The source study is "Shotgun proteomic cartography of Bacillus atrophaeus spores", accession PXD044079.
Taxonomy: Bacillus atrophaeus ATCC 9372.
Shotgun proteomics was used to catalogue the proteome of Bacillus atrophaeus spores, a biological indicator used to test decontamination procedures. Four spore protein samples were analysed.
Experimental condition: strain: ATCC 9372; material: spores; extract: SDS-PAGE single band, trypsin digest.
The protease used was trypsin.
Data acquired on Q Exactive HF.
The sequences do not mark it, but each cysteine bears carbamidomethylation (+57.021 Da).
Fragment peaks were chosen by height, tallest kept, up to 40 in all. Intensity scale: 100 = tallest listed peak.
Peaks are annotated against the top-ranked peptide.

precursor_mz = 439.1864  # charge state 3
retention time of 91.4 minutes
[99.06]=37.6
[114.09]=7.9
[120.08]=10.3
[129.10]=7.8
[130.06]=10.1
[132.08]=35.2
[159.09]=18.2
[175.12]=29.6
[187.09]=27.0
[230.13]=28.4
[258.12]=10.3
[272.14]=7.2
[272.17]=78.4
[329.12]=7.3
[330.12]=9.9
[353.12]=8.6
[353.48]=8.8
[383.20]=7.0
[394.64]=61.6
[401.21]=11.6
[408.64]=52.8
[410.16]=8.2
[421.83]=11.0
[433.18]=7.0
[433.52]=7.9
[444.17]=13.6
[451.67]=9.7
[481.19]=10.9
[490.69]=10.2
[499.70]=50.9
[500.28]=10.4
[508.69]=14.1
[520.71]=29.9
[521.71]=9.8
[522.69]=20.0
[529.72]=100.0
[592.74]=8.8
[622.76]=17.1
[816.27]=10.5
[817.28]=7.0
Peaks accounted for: 175.12: y1 +R; 272.17: y2 +P; 401.21: y3 +E; 500.28: y4 +V; 481.19: y7++ +YME[Cation:Ca]; 529.72: y8++ +P; 353.48: y8+++; 622.76: y9++ +W; 258.12: b2 +AW; 816.27: b6; 383.20: y3-H2O; 520.71: y8-H2O++; 230.13: a2; 433.18: precursor-H2O+++; 159.09: immonium W; 433.52: precursor-H2O+++ iso1
Best hit: AWPYMEVEPR with a calcium ion in place of two protons (+37.947 Da) (unlocalised) - strong
Source protein: Spore copper-dependent laccase (Outer coat) (BATR1942_00660, A0ABN3Z8T9)
Residues: 239-248
Protein's organism: Bacillus atrophaeus